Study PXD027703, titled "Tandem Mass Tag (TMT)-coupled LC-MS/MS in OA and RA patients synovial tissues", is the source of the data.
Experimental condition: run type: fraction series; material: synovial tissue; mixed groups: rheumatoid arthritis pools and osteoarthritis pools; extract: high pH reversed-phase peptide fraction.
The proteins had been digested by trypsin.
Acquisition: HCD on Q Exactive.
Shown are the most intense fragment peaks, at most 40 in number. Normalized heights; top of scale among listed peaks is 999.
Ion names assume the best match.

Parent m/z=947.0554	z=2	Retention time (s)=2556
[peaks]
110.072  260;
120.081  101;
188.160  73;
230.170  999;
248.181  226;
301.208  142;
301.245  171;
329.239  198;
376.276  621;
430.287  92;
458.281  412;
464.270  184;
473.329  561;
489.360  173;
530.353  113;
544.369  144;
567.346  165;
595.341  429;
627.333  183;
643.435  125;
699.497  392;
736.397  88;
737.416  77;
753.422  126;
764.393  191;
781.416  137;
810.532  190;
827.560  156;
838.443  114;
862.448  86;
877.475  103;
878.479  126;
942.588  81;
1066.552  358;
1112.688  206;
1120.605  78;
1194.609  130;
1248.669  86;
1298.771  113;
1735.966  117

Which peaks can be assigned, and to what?
y1 (376.276), y2 (489.360), y4 (699.497), y5 (827.560), y6 (942.588), y8 (1112.688), y9 (1298.771), b1 (329.239), b2 (458.281), b3 (595.341), b4 (781.416), b5 (838.443), b7 (1066.552), b8 (1194.609), y5-NH3 (810.532), a1 (301.245), a2 (430.287), a3 (567.346), a4 (753.422), imm. H (110.072), cleaved tag (230.170)

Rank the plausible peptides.
[TMT6plex]-VEHWGLDQPLLK[TMT6plex], probability 99%
Apparently also in the isolation window: [TMT6plex]-AYYHLLEQVAPK[TMT6plex] (2+), giving b2 (464.270), y2 (473.329), y3 (544.369), b3 (627.333), y4 (643.435), b4 (764.393), b5 (877.475)